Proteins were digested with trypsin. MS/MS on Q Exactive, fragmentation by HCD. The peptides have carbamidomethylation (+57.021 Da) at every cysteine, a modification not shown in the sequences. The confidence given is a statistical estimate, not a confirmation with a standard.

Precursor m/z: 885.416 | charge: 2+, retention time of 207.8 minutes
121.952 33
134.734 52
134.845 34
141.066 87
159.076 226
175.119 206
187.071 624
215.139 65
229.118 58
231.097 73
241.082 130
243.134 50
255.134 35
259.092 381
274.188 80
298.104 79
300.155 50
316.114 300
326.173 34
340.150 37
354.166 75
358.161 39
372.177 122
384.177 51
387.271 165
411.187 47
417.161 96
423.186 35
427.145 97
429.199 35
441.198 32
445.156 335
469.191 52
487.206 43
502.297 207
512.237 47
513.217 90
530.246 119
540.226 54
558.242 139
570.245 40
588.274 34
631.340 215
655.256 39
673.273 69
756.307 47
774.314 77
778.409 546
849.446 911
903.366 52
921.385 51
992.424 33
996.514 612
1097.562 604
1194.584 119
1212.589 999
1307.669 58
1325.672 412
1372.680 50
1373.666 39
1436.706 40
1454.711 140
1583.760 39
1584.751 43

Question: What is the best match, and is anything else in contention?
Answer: GEEELDTFAFEDLVR (prob. 0.99)

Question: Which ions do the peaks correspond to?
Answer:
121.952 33 unknown
134.734 52 unknown
134.845 34 unknown
141.066 87 unknown
159.076 226 a2
175.119 206 y1
187.071 624 b2
215.139 65 int(EL-CO)
229.118 58 int(LD)
231.097 73 int(EE-CO)
241.082 130 int(EE-H2O)
243.134 50 int(EL)
255.134 35 unknown
259.092 381 int(EE)
274.188 80 y2
298.104 79 b3-H2O
300.155 50 unknown
316.114 300 b3
326.173 34 unknown
340.150 37 int(ELD-H2O)
354.166 75 int(EEL-H2O)
358.161 39 int(ELD)
372.177 122 int(EEL)
384.177 51 unknown
387.271 165 y3
411.187 47 unknown
417.161 96 a4
423.186 35 unknown
427.145 97 b4-H2O
429.199 35 unknown
441.198 32 unknown
445.156 335 b4
469.191 52 unknown
487.206 43 int(EELD)
502.297 207 y4
512.237 47 unknown
513.217 90 unknown
530.246 119 a5
540.226 54 b5-H2O
558.242 139 b5
570.245 40 unknown
588.274 34 unknown
631.340 215 y5
655.256 39 b6-H2O
673.273 69 b6
756.307 47 b7-H2O
774.314 77 b7
778.409 546 y6
849.446 911 y7
903.366 52 b8-H2O
921.385 51 b8
992.424 33 b9
996.514 612 y8
1097.562 604 y9
1194.584 119 y10-H2O
1212.589 999 y10
1307.669 58 y11-H2O
1325.672 412 y11
1372.680 50 unknown
1373.666 39 unknown
1436.706 40 y12-H2O
1454.711 140 y12
1583.760 39 y13
1584.751 43 y13 iso1

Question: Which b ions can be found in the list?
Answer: b2, b3, b4, b5, b6, b7, b8 and b9.

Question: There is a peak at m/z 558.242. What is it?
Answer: m/z 558.242: b5, the first 5 residues (GEEEL), charge 1+.